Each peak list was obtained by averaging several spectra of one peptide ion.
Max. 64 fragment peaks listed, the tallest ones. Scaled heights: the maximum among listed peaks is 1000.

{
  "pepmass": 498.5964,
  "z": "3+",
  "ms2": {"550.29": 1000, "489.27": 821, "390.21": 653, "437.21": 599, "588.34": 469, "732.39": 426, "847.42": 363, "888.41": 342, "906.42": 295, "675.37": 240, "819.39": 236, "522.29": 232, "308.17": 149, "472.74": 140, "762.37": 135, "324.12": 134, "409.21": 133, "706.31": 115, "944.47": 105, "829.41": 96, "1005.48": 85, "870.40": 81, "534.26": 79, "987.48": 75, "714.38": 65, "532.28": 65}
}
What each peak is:
mz,ion
390.21,y(3)
489.27,y(4)
588.34,y(5)
675.37,y(6)
732.39,y(7)
847.42,y(8)
944.47,y(9)
472.74,y(9)^2
308.17,b(3)
437.21,b(4)
550.29,b(5)
762.37,b(7)
819.39,b(8)
906.42,b(9)
1005.48,b(10)
714.38,y(7)-18
829.41,y(8)-18
532.28,b(5)-18
888.41,b(9)-18
987.48,b(10)-18
409.21,a(4)
522.29,a(5)
324.12,int GHE
Suggested sequence: IGHELPDGSVVWGK
ID confidence: 99%
Modified residues: none
Theoretical neutral mass: 1492.7674 Da
Bond coverage: 9 of 13
Stretches of unproven order: I1-H3, W12-K14

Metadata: The sample was taken from Zea mays. Ion dissociation was performed by CID.